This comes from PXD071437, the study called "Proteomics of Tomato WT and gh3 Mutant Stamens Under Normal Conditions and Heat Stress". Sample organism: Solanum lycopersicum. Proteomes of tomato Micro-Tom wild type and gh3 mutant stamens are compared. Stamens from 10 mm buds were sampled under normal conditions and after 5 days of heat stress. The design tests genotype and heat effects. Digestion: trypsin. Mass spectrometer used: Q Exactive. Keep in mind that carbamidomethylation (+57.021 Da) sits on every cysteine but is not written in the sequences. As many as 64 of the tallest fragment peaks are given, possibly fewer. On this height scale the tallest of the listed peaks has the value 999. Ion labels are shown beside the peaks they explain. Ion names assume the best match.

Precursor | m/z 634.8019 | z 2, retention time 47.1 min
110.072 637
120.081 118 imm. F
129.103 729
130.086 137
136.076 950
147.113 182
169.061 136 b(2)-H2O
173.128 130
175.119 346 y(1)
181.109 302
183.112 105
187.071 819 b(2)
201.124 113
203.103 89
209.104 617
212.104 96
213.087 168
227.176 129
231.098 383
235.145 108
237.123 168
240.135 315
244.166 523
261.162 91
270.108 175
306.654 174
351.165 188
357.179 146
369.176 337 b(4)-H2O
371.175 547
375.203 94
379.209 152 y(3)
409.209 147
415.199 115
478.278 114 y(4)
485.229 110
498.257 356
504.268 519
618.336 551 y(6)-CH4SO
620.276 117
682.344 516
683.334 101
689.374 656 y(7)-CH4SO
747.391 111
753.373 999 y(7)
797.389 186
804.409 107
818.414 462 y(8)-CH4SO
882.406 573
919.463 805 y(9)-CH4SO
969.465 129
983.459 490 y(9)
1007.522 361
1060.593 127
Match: EGVTEAGM[+15.9949]VGFR (prob. 99%)
Modified residues: oxidation on M8; Molecular formula: C53H85N15O19S; Intensity explained: 36%; Cleavages seen: 6 of 11; From protein: dihydroxy-acid dehydratase (LOC101264707, A0A3Q7J9S1); Location: 120-131; Measured neutral mass: 1267.589 Da; Stretches of unproven order: E1-G2, T4-E5, A6-M8, G10-F11